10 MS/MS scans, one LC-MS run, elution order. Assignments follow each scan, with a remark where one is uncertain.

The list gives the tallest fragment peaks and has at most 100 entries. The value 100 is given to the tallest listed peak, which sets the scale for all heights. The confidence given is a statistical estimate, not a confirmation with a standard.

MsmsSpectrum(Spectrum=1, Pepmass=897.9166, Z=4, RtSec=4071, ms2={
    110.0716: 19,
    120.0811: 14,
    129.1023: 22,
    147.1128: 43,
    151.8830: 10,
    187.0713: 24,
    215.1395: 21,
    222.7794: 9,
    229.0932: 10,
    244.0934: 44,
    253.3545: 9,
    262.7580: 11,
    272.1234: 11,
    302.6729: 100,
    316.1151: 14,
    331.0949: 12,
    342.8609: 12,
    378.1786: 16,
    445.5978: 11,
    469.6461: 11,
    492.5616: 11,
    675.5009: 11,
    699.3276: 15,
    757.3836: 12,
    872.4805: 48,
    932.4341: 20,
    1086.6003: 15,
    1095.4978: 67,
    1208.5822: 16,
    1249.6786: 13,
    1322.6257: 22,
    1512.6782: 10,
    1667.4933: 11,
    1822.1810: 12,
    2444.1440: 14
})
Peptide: ADGEGGINNPDDWEVRDGSESHYITPSSNNIIK isolated at M+2
Confidence: about even, 45%
Next best: ADGEGGIN[Deamidated]NPDDWEVRDGSESHYITPSSNNIIK isolated at M+1 (less likely, 5%); ADGEGGINN[Deamidated]PDDWEVRDGSESHYITPSSNNIIK isolated at M+1 (less likely, 5%)
Either deamidation, or the instrument picked a heavier isotope.
Assigned peaks for the first candidate:
- 110.0716: imm(H)
- 129.1023: y1-H2O
- 147.1128: y1
- 187.0713: b2
- 244.0934: b3
- 272.1234: internal-PSS
- 872.4805: y8
- 1249.6786: y11
- 1322.6257: y23-H2O++

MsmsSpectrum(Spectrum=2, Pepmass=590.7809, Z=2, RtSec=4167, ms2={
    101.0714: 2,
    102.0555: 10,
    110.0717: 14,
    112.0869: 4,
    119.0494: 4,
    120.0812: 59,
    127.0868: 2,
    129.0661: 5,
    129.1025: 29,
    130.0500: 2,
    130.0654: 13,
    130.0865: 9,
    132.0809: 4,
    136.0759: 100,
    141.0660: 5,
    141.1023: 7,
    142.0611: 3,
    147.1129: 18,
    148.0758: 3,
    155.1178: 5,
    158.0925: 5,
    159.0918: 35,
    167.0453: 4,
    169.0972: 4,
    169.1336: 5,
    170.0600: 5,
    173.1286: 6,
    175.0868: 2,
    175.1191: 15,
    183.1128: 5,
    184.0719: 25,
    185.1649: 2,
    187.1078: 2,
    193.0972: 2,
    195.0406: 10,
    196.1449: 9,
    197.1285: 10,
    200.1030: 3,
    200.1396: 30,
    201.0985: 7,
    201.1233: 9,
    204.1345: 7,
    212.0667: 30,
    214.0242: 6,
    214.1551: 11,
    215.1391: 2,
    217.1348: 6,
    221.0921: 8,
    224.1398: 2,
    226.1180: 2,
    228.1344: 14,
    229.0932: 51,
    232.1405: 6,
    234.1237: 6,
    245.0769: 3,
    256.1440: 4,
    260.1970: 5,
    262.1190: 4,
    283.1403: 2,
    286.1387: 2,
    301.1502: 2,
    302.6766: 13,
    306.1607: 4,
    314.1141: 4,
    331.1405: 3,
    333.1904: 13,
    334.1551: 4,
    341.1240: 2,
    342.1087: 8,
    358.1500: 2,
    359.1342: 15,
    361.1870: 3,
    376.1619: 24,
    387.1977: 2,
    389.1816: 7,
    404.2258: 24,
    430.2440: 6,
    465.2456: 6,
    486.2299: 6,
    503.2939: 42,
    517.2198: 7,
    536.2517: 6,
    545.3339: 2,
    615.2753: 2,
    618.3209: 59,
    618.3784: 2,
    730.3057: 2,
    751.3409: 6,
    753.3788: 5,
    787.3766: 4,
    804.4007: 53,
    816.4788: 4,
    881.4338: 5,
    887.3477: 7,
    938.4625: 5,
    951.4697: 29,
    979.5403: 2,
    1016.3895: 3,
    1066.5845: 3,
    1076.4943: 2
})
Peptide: NNFWDVATGR isolated at M+1
Confidence: almost certain, 99%
Next best: none in contention
Chemical formula: C52H74N16O16 | Bonds covered: 8 of 9
Assigned peaks:
- 112.0869: imm(R-NH3)
- 120.0812: imm(F)
- 158.0925: y1-NH3
- 159.0918: imm(W)
- 175.1191: y1
- 201.0985: a2
- 212.0667: b2-NH3
- 229.0932: b2
- 232.1405: y2
- 234.1237: internal-NF-CO
- 262.1190: internal-NF
- 286.1387: internal-DVA
- 301.1502: y6-NH3++
- 306.1607: internal-FW-CO
- 333.1904: y3
- 334.1551: internal-FW
- 358.1500: b3-H2O
- 359.1342: b3-NH3
- 376.1619: b3
- 387.1977: y4-NH3
- 404.2258: y4
- 503.2939: y5
- 618.3209: y6
- 787.3766: y7-NH3
- 804.4007: y7
- 951.4697: y8

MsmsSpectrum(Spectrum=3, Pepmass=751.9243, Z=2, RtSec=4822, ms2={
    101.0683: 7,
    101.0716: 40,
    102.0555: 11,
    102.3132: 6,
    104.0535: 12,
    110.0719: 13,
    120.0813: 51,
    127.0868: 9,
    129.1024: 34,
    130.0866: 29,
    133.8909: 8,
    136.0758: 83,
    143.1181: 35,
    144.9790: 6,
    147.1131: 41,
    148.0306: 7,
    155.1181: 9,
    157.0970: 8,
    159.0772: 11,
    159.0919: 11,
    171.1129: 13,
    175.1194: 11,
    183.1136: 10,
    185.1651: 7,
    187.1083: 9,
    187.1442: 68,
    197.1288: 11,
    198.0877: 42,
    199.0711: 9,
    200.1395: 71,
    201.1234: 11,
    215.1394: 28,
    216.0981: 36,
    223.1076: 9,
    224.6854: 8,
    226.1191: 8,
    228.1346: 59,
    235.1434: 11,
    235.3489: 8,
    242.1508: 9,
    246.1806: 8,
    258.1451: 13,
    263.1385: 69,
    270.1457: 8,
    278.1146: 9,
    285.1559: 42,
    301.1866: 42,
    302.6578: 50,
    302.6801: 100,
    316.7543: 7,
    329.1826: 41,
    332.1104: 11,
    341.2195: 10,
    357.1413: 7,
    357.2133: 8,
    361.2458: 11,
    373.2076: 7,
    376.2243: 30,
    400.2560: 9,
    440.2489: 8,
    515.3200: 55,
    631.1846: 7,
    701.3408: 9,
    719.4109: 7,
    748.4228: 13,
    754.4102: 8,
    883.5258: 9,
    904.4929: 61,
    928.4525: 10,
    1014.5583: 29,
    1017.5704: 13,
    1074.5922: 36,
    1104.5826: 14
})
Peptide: ASGLVGLGGAGFPTAVK isolated at M+1
Confidence: almost certain, 99%
Next best: none in contention
Chemical formula: C68H112N18O20 | Bonds covered: 10 of 16
Assigned peaks:
- 120.0813: imm(F)
- 129.1024: y1-H2O
- 130.0866: y1-NH3
- 147.1131: y1
- 159.0772: b2
- 198.0877: b3-H2O
- 216.0981: b3
- 228.1346: internal-GLG
- 246.1806: y2
- 258.1451: internal-SGL
- 270.1457: internal-PTA
- 285.1559: internal-GLGG
- 301.1866: a4
- 329.1826: b4
- 357.2133: internal-SGLV
- 400.2560: y4-H2O
- 515.3200: y5
- 719.4109: y7
- 904.4929: y10
- 1017.5704: y11
- 1074.5922: y12

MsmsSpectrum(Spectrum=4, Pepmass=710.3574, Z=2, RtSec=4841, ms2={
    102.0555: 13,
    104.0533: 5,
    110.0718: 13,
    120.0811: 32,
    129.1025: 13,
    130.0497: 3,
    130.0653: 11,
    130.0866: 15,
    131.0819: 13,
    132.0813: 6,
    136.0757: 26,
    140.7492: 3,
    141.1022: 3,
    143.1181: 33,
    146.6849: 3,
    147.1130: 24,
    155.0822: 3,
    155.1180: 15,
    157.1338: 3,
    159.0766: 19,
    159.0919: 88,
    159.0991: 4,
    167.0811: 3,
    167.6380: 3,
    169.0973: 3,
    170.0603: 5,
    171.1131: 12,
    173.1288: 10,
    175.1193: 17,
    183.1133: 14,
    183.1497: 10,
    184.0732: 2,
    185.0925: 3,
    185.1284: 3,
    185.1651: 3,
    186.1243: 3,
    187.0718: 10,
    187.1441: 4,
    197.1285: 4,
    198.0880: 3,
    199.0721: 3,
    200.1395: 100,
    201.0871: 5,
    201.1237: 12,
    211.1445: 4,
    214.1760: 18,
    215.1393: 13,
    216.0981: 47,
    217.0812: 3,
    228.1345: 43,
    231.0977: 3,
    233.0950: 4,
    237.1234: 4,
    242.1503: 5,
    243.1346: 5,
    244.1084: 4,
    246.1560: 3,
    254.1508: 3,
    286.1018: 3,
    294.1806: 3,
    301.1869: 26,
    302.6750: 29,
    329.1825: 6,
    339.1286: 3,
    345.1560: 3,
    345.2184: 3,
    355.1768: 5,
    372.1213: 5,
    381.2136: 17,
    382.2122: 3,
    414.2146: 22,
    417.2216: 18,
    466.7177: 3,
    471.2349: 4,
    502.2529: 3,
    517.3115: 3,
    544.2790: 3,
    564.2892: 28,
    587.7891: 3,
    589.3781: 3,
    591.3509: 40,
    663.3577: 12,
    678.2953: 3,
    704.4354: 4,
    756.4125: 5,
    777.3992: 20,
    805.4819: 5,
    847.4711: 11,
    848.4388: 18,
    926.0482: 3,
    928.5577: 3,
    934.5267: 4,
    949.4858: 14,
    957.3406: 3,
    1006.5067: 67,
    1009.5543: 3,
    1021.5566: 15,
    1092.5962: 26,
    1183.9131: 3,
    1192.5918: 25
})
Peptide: NLWGTANVFGNGR[Methyl]
Confidence: about even, 60%
Next best: none in contention
Assigned peaks:
- 120.0811: imm(F)
- 131.0819: internal-GT-CO
- 159.0766: internal-GT
- 159.0919: imm(W)
- 200.1395: a2
- 228.1345: b2
- 244.1084: internal-WG
- 246.1560: y2
- 345.1560: internal-WGT
- 414.2146: b3
- 417.2216: y4
- 471.2349: b4
- 564.2892: y5
- 587.7891: y11-H2O++
- 663.3577: y6
- 777.3992: y7
- 848.4388: y8
- 949.4858: y9
- 1006.5067: y10
- 1192.5918: y11

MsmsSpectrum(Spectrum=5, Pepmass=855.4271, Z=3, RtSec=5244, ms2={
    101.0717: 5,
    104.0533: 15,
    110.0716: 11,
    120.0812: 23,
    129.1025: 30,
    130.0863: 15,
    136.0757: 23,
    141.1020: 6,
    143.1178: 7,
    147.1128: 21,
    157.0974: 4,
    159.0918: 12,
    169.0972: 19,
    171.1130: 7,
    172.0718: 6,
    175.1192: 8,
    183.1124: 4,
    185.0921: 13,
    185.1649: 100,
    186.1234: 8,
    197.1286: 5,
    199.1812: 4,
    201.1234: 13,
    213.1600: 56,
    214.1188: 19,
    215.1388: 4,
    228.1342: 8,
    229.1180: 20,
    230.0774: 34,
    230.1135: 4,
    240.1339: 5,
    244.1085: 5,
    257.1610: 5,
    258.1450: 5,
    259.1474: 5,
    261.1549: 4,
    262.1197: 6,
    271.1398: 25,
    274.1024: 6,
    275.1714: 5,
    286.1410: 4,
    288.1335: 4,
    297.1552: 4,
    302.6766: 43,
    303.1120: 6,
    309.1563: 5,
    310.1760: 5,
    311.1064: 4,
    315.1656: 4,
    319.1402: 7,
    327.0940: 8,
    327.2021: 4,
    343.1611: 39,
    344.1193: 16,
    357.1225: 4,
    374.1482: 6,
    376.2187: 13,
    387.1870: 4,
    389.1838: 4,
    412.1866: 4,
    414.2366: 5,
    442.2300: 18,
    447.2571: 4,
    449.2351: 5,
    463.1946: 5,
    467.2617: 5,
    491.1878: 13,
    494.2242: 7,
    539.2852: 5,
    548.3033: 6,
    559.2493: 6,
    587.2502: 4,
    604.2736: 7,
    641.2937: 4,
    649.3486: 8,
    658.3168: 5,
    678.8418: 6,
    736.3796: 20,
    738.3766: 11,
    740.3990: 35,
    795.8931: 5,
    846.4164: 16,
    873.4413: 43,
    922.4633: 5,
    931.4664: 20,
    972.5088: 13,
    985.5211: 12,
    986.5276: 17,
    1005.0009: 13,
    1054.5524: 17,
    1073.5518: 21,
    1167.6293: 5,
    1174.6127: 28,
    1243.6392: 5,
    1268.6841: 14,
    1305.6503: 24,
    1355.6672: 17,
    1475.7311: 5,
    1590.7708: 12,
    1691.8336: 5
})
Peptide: VLNDNWGMVGGLMTTVH[Oxidation]ATTATQK isolated at M+3
Confidence: almost certain, 99%
Next best: none in contention
Chemical formula: C109H177N31O36S2 | Bonds covered: 15 of 23
Assigned peaks:
- 101.0717: imm(Q)
- 104.0533: imm(M)
- 110.0716: imm(H)
- 129.1025: y1-H2O
- 130.0863: y1-NH3
- 147.1128: y1
- 159.0918: imm(W)
- 185.1649: a2
- 213.1600: b2
- 214.1188: internal-VGG
- 228.1342: internal-GGL
- 257.1610: y2-H2O
- 258.1450: y2-NH3
- 275.1714: y2
- 310.1760: b3-NH3
- 327.2021: b3
- 343.1611: internal-LND
- 344.1193: internal-NDN
- 376.2187: y3
- 414.2366: a4
- 442.2300: b4
- 447.2571: y4
- 548.3033: y5
- 649.3486: y6
- 738.3766: y14++
- 873.4413: y8
- 972.5088: y9
- 1073.5518: y10
- 1174.6127: y11
- 1305.6503: y12
- 1475.7311: y14

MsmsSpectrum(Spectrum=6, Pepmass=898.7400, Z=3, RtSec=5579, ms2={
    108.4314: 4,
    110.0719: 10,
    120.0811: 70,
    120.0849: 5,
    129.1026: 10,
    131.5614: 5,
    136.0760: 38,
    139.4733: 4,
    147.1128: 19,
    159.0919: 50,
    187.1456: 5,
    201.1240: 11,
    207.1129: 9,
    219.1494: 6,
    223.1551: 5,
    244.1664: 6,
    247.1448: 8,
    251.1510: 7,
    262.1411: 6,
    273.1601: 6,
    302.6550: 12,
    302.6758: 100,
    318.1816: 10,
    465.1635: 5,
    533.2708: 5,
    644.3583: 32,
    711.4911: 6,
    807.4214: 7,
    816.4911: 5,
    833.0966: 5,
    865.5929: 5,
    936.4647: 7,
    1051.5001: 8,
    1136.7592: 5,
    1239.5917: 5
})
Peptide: FSDDISDRFSNTAWDEYPLTADK isolated at M+1
Confidence: more likely than not, 75%
Next best: FSDDISDRFSN[Deamidated]TAWDEYPLTADK (less likely, 15%)
Either deamidation, or the instrument picked a heavier isotope.
Assigned peaks for the first candidate:
- 120.0811: imm(F)
- 129.1026: y1-H2O
- 136.0760: imm(Y)
- 147.1128: y1
- 159.0919: imm(W)
- 201.1240: internal-IS
- 207.1129: a2
- 262.1411: y2
- 465.1635: b4
- 644.3583: y6
- 807.4214: y7
- 936.4647: y8
- 1051.5001: y9

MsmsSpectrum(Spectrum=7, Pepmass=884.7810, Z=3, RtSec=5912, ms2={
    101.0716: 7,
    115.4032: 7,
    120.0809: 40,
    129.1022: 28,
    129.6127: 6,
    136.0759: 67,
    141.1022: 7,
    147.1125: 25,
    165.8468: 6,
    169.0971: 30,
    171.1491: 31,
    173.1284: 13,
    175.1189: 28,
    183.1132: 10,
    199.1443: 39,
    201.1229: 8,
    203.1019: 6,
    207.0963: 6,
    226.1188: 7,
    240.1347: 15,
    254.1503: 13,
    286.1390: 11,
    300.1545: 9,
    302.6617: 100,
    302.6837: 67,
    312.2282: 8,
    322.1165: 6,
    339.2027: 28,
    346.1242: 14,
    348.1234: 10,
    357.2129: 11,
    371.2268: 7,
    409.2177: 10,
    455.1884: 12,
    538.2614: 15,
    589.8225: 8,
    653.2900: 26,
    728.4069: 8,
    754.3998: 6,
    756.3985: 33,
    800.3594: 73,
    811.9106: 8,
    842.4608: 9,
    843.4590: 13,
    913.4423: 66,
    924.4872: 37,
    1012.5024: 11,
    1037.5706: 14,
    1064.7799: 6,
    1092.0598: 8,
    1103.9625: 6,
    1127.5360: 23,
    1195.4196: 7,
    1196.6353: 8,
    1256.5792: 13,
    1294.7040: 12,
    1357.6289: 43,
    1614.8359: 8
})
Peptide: ATRPGATTPALGTVTEDVIFDEYAR isolated at M+1
Confidence: almost certain, 99%
Next best: none in contention
Chemical formula: C116H183N31O40 | Bonds covered: 13 of 24
Assigned peaks:
- 120.0809: imm(F)
- 136.0759: imm(Y)
- 141.1022: internal-PA-CO
- 169.0971: internal-PA
- 173.1284: internal-TV-CO
- 175.1189: y1
- 183.1132: internal-TV-H2O
- 201.1229: internal-TV
- 203.1019: internal-TT
- 226.1188: internal-PGA
- 300.1545: internal-TTP
- 339.2027: internal-PALG
- 346.1242: internal-TED
- 371.2268: internal-LGTV
- 409.2177: y3
- 538.2614: y4
- 653.2900: y5
- 728.4069: a8
- 754.3998: b16-NH3++
- 756.3985: b8
- 800.3594: y6
- 811.9106: b17-NH3++
- 913.4423: y7
- 924.4872: b10
- 1012.5024: y8
- 1037.5706: b11
- 1127.5360: y9
- 1256.5792: y10
- 1294.7040: b14
- 1357.6289: y11

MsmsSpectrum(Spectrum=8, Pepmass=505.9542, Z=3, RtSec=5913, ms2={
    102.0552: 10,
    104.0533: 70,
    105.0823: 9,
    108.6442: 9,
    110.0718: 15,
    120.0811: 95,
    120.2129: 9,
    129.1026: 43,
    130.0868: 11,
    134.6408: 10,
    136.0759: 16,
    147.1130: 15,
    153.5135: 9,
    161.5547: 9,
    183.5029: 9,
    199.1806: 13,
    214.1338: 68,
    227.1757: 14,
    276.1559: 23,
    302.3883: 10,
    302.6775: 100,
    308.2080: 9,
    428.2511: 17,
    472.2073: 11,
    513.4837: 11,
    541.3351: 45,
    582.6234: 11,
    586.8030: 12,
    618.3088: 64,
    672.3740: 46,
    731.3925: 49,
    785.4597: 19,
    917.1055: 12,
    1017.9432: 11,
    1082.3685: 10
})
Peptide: unassigned

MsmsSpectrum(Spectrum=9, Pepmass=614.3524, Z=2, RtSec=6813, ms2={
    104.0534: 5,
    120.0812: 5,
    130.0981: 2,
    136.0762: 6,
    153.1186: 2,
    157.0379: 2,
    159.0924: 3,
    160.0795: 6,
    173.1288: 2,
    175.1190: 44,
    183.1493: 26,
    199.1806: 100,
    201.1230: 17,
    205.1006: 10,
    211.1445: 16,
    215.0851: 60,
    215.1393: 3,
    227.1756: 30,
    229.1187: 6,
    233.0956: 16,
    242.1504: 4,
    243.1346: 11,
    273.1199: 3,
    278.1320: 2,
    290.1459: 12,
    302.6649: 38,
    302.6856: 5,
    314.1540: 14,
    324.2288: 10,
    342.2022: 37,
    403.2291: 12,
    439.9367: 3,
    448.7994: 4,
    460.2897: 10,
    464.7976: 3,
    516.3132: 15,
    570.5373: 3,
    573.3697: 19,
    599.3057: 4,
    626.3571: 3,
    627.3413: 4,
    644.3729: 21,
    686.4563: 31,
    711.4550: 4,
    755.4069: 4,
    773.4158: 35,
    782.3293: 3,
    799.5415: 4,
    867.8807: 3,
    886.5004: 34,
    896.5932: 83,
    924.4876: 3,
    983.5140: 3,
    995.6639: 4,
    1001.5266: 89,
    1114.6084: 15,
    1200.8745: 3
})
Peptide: ILDIEQLLDR
Confidence: more likely than not, 75%
Next best: none in contention
Assigned peaks:
- 175.1190: y1
- 199.1806: a2
- 201.1230: internal-LD-CO
- 215.1393: internal-IE-CO
- 227.1756: b2
- 229.1187: internal-LD
- 242.1504: internal-QL
- 243.1346: internal-IE
- 273.1199: y2-NH3
- 290.1459: y2
- 342.2022: b3
- 403.2291: y3
- 516.3132: y4
- 626.3571: y5-H2O
- 627.3413: y5-NH3
- 644.3729: y5
- 755.4069: y6-H2O
- 773.4158: y6
- 886.5004: y7
- 983.5140: y8-H2O
- 1001.5266: y8
- 1114.6084: y9

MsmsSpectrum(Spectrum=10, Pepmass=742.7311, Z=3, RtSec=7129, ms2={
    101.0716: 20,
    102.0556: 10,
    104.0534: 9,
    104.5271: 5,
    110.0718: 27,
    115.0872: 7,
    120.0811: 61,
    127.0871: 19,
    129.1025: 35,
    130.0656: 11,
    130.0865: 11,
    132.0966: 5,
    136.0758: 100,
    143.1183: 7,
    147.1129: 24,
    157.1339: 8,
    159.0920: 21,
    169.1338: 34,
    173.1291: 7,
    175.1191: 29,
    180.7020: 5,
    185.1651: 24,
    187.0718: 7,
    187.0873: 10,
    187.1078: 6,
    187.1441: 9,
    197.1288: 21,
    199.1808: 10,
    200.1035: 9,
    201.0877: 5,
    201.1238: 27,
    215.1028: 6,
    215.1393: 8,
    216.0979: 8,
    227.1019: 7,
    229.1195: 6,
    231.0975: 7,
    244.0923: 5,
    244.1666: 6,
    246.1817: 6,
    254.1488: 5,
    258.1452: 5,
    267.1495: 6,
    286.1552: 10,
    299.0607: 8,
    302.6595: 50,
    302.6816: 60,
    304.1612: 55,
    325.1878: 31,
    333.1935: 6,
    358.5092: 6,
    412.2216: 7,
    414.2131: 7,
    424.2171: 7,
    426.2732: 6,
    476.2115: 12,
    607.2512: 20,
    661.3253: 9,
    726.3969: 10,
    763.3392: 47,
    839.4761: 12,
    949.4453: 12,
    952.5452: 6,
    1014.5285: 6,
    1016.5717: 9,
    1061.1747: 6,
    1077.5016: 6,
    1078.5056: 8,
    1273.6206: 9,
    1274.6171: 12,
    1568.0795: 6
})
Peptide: VWQAGAILLPVQSVGVMGDER isolated at M+1
Confidence: almost certain, 99%
Next best: none in contention
Chemical formula: C99H161N27O29S | Bonds covered: 12 of 20
Assigned peaks:
- 101.0716: imm(Q)
- 102.0556: imm(E)
- 104.0534: imm(M)
- 159.0920: imm(W)
- 175.1191: y1
- 200.1035: internal-AGA
- 286.1552: b2
- 304.1612: y2
- 325.1878: internal-PVQ
- 412.2216: internal-PVQS
- 414.2131: b3
- 476.2115: y4
- 607.2512: y5
- 726.3969: b7
- 763.3392: y7
- 839.4761: b8
- 949.4453: y9
- 1077.5016: y10
- 1078.5056: y10 13C
- 1273.6206: y12
- 1274.6171: y12 13C

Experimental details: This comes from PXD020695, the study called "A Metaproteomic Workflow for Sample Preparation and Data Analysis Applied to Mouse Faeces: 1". Faecal microbial cells extracted in phosphate/Tween buffer, SDS lysis with bead beating, acetone/methanol precipitation, LysC/trypsin digestion, C18 StageTips; EASY-nLC 1200 with 20 cm C18 column, 113 min gradient, Q Exactive HF top-12 DDA with HCD. Experimental condition: organism: mouse gut metagenome; material: faeces. The digesting enzyme was trypsin. Recorded with HCD fragmentation (instrument: Q Exactive HF).